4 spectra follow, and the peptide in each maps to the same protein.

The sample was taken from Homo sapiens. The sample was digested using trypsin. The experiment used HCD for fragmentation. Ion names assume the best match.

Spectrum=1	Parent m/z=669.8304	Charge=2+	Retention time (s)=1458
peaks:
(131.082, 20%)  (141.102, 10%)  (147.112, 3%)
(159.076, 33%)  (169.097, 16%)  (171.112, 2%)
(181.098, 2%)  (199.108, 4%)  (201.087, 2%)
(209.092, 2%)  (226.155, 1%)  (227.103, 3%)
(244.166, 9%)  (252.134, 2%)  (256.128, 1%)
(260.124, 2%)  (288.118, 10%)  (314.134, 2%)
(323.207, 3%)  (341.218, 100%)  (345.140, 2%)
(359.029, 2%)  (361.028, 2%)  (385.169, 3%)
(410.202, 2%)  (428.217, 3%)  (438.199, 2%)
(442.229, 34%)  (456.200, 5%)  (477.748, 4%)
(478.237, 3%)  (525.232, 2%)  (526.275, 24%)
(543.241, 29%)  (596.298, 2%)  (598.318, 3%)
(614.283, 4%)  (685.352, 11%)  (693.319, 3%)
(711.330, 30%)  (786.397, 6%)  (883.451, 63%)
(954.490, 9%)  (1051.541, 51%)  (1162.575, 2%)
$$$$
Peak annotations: 131.082 [a2+]; 141.102 [int(PA-CO)]; 147.112 [y1+]; 159.076 [b2+]; 169.097 [int(PA)]; 171.112 [int(PT-CO)]; 181.098 [int(PT-H2O)]; 199.108 [int(PT)]; 201.087 [int(AQ(deam))]; 226.155 [y2-H2O+]; 227.103 [int(Q(deam)P)]; 244.166 [y2+]; 260.124 [a3+]; 288.118 [b3+]; 323.207 [y3-H2O+]; 341.218 [y3+]; 345.140 [int(SAAD)]; 385.169 [b4+]; 428.217 [int(PTSAA)]; 438.199 [b5-H2O+]; 442.229 [y9++]; 477.748 [y10++]; 526.275 [y11++]; 543.241 [int(PTSAAD)]; 598.318 [y6+]; 685.352 [y7+]; 786.397 [y8+]; 883.451 [y9+]; 954.490 [y10+]; 1051.541 [y11+]; 1162.575 [y12-H2O+]
Best candidate: SAQ(deam)PAPTSAADPPK (near certain)

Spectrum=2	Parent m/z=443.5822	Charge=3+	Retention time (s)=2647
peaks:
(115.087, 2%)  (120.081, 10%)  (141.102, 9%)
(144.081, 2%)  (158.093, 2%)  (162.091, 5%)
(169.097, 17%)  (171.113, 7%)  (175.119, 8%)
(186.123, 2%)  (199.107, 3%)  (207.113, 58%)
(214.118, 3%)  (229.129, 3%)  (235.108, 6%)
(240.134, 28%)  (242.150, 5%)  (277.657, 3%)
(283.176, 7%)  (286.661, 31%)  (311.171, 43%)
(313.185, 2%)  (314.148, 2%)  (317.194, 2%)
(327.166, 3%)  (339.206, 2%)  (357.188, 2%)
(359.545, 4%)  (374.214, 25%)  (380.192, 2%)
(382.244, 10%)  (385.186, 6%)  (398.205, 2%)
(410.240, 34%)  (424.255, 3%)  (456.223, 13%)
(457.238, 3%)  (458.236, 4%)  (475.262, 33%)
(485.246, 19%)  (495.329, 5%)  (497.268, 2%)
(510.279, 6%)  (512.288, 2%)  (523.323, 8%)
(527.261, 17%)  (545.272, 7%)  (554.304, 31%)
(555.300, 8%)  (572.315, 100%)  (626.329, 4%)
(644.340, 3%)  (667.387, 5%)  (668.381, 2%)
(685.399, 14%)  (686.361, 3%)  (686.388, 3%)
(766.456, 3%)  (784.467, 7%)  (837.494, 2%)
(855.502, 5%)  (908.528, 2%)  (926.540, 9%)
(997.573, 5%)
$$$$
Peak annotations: 120.081 [immonium F]; 141.102 [int(PA-CO)]; 158.093 [y1-NH3+]; 169.097 [int(PA)]; 171.113 [int(AV)]; 175.119 [y1+]; 199.107 [int(PT)]; 207.113 [a2+]; 214.118 [int(AAA)]; 229.129 [y2-NH3+]; 235.108 [b2+]; 240.134 [int(PAA)]; 242.150 [int(AAV)]; 277.657 [y6-H2O++]; 286.661 [y6++]; 311.171 [int(PAAA)]; 313.185 [int(AAAV)]; 314.148 [b3-H2O+]; 317.194 [y3+]; 327.166 [int(PTGA)]; 357.188 [y4-NH3+]; 374.214 [y4+]; 385.186 [b4-H2O+]; 398.205 [int(PTGAA)]; 410.240 [int(PAAAV)]; 456.223 [b5-H2O+]; 458.236 [y5-NH3+]; 475.262 [y5+]; 523.323 [int(PAAAVL)]; 527.261 [b6-H2O+]; 545.272 [b6+]; 554.304 [y6-H2O+]; 572.315 [y6+]; 626.329 [b7-H2O+]; 644.340 [b7+]; 667.387 [y7-H2O+]; 685.399 [y7+]; 766.456 [y8-H2O+]; 784.467 [y8+]; 837.494 [y9-H2O+]; 855.502 [y9+]; 908.528 [y10-H2O+]; 926.540 [y10+]; 997.573 [y11+]
Best candidate: SFPAAAVLPTGAAR (near certain)

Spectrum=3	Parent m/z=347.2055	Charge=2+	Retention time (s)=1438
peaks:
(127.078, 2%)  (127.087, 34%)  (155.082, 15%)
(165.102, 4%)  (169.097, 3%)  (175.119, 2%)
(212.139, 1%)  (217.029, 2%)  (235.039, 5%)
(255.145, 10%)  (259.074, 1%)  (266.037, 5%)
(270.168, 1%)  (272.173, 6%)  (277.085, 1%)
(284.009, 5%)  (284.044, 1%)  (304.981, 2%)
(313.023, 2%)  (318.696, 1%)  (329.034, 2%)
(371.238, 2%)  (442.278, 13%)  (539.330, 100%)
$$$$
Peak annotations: 127.087 [a2+]; 155.082 [b2+]; 169.097 [int(PA)]; 175.119 [y1+]; 255.145 [y2-NH3+]; 270.168 [y5++]; 272.173 [y2+]; 318.696 [y6++]; 371.238 [y3+]; 442.278 [y4+]; 539.330 [y5+]
Best candidate: GPPAVPR (near certain)

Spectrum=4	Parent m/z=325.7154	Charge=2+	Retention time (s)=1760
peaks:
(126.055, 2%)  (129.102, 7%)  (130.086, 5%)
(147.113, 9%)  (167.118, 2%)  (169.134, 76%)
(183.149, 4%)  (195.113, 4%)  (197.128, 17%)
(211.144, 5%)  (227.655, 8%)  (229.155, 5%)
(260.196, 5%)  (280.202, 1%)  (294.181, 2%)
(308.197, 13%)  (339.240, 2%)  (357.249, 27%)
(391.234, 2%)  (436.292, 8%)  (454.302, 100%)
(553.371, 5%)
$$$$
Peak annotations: 129.102 [y1-H2O+]; 130.086 [y1-NH3+]; 147.113 [y1+]; 167.118 [int(PP-CO)]; 169.134 [a2+]; 183.149 [int(PL-CO)]; 195.113 [int(PP)]; 197.128 [b2+]; 211.144 [int(PL)]; 227.655 [y4++]; 260.196 [y2+]; 294.181 [b3+]; 308.197 [int(PPL)]; 339.240 [y3-H2O+]; 357.249 [y3+]; 391.234 [b4+]; 436.292 [y4-H2O+]; 454.302 [y4+]; 553.371 [y5+]
Best candidate: PVPPLK (near certain)

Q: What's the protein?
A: Vacuolar protein sorting-associated protein 37D (VPS37D, Q86XT2).

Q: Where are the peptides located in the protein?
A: SAQPAPTSAADPPK (178-191), SFPAAAVLPTGAAR (192-205), GPPAVPR (206-212), PVPPLK (221-226).

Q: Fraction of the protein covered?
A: They cover 41 of 251 residues (16%).